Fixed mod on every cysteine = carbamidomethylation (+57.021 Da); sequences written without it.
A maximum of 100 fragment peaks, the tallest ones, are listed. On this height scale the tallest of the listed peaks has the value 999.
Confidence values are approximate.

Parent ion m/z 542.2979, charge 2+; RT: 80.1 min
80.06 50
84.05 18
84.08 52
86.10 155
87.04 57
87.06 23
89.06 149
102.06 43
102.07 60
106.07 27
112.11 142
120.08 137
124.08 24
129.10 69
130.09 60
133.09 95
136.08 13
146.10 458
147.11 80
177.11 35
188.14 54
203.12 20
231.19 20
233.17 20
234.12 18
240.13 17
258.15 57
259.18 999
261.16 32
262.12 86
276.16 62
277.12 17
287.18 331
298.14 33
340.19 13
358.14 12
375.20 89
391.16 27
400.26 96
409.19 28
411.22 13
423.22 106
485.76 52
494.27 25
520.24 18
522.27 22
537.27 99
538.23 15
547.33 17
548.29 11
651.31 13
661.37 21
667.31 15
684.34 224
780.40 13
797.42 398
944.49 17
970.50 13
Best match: [Delta:H(2)C(2)]-LFLFNFEK (favoured)
Observed mass: 1082.581 Da
Fragment annotation: [(147.11, "y_1"), (276.16, "y_2"), (423.22, "y_3"), (537.27, "y_4"), (684.34, "y_5"), (797.42, "y_6"), (944.49, "y_7"), (287.18, "b_2"), (400.26, "b_3"), (547.33, "b_4"), (661.37, "b_5"), (129.10, "y_1-H2O"), (130.09, "y_1-NH3"), (258.15, "y_2-H2O"), (520.24, "y_4-NH3"), (667.31, "y_5-NH3"), (112.11, "a_1"), (259.18, "a_2"), (233.17, "int. FL-CO"), (234.12, "int. FN-CO"), (261.16, "int. FL"), (262.12, "int. FN"), (277.12, "int. FE"), (375.20, "int. LFN"), (391.16, "int. NFE"), (409.19, "int. FNF"), (522.27, "int. FLFN"), (538.23, "int. FNFE"), (84.05, "E-H2O immonium"), (84.08, "K-NH3 immonium"), (86.10, "L/I immonium"), (87.06, "N immonium"), (102.06, "E immonium"), (120.08, "F immonium")]

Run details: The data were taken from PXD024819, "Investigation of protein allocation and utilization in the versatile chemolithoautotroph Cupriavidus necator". Source organism: Cupriavidus necator H16. Conditions of this sample: strain: H16 (DSM 428); genome: GCA_000009285.2; material: whole cells; setting: chemostat steady state; medium: minimal medium, ammonium limitation (fructose carbon source); dilution rate: 0.25 per hour. Protein cleavage by trypsin. For these measurements the instrument was Q Exactive HF and fragmentation was done by HCD.